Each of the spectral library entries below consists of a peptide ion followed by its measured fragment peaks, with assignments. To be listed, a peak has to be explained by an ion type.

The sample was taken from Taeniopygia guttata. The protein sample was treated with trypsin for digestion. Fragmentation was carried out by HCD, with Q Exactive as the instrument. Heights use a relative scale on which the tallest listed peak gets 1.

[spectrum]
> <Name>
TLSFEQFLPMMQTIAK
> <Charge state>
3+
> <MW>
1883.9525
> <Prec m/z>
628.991
mz	Abundance	assignment
130.086	0.11	y1-NH3
147.113	0.11	y1
187.144	0.60	a2
197.128	0.08	b2-H2O
215.139	0.17	b2
218.149	0.09	y2
405.177	0.14	internal-FEQ
432.281	0.11	y4
460.238	0.11	y8^2
488.200	0.13	internal-PMMQ
492.209	0.09	internal-SFEQ
560.271	0.09	b5-H2O
578.289	0.08	b5
589.247	0.11	internal-PMMQT
688.341	0.13	b6-H2O
691.382	0.27	y6
706.336	0.17	b6
822.424	0.16	y7
835.398	0.09	b7-H2O
853.405	0.10	b7
919.473	1.00	y8
Chance of being right: 99%

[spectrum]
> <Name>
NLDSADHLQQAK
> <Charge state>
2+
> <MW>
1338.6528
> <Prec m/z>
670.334
mz	Abundance	assignment
110.071	0.30	imm(H)
129.102	0.49	y1-H2O
130.086	0.07	y1-NH3
147.113	0.20	y1
200.139	1.00	a2
211.108	0.07	b2-NH3
218.149	0.08	y2
228.134	0.32	b2
587.360	0.06	y5
724.413	0.07	y6
910.481	0.08	y8
997.501	0.10	y9
1112.525	0.29	y10
Chance of being right: 99%